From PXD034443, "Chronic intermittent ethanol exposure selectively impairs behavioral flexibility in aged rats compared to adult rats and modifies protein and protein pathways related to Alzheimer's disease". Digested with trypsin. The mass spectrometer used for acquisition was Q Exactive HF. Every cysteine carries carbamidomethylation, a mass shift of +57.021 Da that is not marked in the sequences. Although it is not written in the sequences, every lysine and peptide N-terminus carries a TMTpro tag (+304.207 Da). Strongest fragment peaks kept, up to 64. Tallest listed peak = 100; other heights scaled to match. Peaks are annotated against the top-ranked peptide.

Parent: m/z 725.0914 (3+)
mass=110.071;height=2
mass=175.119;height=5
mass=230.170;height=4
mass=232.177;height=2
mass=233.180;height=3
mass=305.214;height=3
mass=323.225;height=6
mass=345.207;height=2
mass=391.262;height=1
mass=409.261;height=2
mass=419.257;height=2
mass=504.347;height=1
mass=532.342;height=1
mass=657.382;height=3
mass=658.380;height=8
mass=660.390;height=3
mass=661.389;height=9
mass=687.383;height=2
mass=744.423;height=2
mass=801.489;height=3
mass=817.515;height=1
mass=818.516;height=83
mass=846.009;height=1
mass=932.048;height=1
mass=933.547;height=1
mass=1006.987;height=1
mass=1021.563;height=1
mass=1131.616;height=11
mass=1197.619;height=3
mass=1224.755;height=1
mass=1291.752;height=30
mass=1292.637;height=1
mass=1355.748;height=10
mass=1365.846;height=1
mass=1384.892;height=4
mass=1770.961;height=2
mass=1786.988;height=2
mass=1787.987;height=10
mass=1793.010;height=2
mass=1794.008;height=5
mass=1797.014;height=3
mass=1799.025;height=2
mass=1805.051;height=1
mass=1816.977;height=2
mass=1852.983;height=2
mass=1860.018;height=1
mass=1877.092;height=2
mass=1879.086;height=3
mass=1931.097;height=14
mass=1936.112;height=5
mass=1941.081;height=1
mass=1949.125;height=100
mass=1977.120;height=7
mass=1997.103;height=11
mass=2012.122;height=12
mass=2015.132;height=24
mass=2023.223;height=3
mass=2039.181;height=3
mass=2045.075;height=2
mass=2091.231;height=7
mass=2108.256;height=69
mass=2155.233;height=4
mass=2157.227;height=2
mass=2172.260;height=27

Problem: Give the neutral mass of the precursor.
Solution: Applying (m/z − 1.00728) × 3 yields 2172.252 Da.

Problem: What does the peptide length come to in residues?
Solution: The peptide is 10 residues long.

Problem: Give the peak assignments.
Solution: 175.119 (y1+), 305.214 (cleaved tag), 391.262 (a1+), 419.257 (b1+), 504.347 (a2+), 532.342 (b2+), 744.423 (b4-CH4SO+), 801.489 (y4-NH3+), 818.516 (y4+), 933.547 (y5+), 1291.752 (b6-CH4SO+), 1355.748 (b6+), 1365.846 (y6+)

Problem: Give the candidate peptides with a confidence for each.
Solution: NLM(ox)EKDPNKR, very high, 99%

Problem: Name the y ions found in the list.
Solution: y1, y4, y5 and y6.

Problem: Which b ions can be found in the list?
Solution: b1, b2 and b6.

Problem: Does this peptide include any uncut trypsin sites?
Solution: 2 in total, after K5 and K9.

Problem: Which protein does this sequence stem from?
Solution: calcium/calmodulin-dependent protein kinase (Camk1d, A6JLY7), residues 258 to 267.